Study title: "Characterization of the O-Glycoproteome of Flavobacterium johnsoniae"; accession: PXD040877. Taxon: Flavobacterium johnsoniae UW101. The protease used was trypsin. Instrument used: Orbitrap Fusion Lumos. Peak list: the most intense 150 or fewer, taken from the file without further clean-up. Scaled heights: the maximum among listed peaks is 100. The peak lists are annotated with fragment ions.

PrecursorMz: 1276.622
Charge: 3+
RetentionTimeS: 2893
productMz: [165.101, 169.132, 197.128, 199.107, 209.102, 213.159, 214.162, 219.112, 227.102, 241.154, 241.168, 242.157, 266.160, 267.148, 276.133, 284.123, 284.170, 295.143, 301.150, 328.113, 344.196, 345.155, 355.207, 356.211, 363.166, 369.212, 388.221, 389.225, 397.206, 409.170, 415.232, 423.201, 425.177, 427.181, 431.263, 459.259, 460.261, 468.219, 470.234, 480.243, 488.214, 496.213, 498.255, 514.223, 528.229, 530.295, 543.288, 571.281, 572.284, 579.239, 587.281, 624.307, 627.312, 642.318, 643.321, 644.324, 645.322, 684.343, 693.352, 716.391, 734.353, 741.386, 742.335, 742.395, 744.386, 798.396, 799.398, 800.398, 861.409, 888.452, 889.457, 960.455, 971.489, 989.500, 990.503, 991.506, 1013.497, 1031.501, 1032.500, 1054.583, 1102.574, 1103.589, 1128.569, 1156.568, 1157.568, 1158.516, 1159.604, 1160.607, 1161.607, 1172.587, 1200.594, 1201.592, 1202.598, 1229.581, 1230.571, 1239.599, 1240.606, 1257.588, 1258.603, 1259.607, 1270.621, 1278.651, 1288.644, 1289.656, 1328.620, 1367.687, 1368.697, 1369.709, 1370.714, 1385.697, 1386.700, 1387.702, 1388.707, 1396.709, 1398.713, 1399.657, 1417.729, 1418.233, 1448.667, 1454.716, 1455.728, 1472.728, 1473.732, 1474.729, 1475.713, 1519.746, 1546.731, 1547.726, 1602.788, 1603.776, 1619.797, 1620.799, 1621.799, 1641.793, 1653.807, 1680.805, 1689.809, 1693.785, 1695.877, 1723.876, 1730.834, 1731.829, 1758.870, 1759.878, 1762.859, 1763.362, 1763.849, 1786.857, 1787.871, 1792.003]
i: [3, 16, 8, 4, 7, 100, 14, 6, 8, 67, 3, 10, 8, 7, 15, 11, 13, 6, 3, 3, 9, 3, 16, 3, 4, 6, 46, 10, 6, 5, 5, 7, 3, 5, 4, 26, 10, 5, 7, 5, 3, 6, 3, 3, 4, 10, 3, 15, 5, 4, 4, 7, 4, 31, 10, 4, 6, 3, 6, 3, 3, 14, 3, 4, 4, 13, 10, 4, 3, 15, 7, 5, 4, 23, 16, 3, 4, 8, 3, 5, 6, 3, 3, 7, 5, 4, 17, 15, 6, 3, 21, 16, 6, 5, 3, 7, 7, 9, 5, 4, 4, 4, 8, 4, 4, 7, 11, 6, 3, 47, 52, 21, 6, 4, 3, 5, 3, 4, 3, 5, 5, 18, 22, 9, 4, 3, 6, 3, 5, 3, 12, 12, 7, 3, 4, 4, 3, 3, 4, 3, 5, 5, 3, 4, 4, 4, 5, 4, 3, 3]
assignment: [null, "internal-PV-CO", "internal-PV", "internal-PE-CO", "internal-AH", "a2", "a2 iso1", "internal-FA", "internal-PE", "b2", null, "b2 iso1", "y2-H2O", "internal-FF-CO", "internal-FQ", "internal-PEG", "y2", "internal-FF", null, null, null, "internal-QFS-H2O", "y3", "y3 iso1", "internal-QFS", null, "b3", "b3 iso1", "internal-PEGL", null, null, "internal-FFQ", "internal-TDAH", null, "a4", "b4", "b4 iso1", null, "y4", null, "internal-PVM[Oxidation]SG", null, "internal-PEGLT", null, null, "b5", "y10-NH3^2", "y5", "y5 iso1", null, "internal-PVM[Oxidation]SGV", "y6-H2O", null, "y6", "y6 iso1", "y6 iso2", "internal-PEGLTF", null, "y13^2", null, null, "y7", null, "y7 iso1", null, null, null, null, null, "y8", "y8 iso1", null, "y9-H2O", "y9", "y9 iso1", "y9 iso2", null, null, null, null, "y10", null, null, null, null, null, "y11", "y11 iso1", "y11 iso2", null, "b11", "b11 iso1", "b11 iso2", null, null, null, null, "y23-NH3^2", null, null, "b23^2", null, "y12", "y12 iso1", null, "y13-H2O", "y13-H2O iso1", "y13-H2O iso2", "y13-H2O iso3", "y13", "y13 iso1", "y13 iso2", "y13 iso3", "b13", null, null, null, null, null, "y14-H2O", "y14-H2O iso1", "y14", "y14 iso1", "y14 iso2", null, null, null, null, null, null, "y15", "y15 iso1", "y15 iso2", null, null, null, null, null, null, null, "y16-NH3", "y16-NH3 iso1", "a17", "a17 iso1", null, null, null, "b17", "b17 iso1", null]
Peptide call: [Delta:H(2)C(2)]-TIFAAGNDDLRPVM[Oxidation]SGVFFQFSPEGLTFVATDAHK [highly likely]
Theoretical neutral mass: 3826.8665 Da
Protein: Beta sliding clamp (Fjoh_2720, A5FGC6)
Position in protein: 141-175
Protein's organism: Flavobacterium johnsoniae
Order not shown by the fragments: T1-I2, G6-R11, P12-V13, M14-V17, F18-Q20, H34-K35